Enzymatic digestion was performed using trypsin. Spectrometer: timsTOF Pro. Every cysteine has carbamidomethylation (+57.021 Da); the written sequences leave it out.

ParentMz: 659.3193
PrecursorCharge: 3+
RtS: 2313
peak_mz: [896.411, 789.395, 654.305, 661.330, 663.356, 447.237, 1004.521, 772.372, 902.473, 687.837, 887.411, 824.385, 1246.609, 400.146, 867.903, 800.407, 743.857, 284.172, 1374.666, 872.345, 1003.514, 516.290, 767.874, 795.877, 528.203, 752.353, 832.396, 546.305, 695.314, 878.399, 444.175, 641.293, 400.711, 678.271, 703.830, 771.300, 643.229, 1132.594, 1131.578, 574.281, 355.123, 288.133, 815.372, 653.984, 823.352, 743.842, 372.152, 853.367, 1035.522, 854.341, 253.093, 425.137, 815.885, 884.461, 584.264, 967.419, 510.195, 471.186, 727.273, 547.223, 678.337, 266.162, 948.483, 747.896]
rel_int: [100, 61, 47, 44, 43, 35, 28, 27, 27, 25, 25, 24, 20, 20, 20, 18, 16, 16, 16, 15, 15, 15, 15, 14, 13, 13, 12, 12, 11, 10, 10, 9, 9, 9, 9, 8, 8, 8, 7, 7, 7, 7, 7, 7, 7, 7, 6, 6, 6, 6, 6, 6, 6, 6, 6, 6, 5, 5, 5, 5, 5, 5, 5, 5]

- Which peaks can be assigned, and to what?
  284.172 [y2 +HK], 447.237 [y3 +Y], 546.305 [y4 +V], 661.330 [y5 +D], 789.395 [y6 +Q], 902.473 [y7 +L], 1003.514 [y8 +T], 1131.578 [y9 +Q], 1246.609 [y10 +D], 1374.666 [y12 +GA], 687.837 [y12²⁺], 752.353 [y13²⁺ +E], 795.877 [y14²⁺ +S], 824.385 [y15²⁺ +G], 867.903 [y16²⁺ +S], 896.411 [y17²⁺ +G], 266.162 [y2-H2O], 772.372 [y6-NH3], 884.461 [y7-H2O], 743.842 [y13-NH3²⁺], 815.372 [y15-H2O²⁺], 887.411 [y17-H2O²⁺], 584.264 [b7-H2O], 641.293 [b8-H2O], 372.152 [int. GADQ]

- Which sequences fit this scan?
  AIGSGSEGADQTLQDVYHK [almost certain, 99%]

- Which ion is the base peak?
  m/z 896.411 corresponds to y17²⁺, i.e. the last 17 residues (GSGSEGADQTLQDVYHK), charge 2+.

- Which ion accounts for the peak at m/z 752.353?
  m/z 752.353 is due to y13²⁺, that is, the last 13 residues (EGADQTLQDVYHK), charge 2+.

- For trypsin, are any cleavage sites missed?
  Count: 0.

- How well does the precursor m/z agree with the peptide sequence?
  With a calculated m/z of 659.3167, the error comes to +3.9 ppm.